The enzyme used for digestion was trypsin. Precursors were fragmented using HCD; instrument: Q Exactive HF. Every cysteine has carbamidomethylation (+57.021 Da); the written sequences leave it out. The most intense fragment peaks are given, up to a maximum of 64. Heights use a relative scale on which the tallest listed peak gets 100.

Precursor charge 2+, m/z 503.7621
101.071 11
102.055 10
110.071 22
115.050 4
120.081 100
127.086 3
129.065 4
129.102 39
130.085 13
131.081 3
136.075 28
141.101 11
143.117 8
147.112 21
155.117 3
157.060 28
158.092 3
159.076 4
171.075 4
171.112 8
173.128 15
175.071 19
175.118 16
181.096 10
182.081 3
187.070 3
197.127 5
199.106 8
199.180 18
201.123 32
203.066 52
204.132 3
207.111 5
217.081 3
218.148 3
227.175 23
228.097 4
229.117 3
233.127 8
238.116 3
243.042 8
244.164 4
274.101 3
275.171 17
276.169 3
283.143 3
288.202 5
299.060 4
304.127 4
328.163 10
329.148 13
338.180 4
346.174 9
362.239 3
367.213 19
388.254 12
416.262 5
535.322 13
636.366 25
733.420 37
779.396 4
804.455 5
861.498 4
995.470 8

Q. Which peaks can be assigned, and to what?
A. internal GA-CO 101.071; immonium F 120.081; internal GA 129.065; y1-H2O+ 129.102; y1-NH3+ 130.085; internal IG-CO 143.117; y1+ 147.112; internal DA-CO 159.076; internal IG 171.112; a2+ 175.071; internal PT-H2O 181.096; internal DA 187.070; internal PT 199.106; y2-NH3+ 201.123; b2+ 203.066; y2+ 218.148; b3+ 274.101; y3+ 275.171; internal PTF-H2O 328.163; internal PTF 346.174; y7++ 367.213; y4+ 388.254; y5+ 535.322; y6+ 636.366; y7+ 733.420; y8+ 804.455

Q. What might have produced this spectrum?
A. SDAPTFIGAK
Confidence: confident, 99%

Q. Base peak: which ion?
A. m/z 120.081 is identified as immonium F, representing the immonium ion of phenylalanine.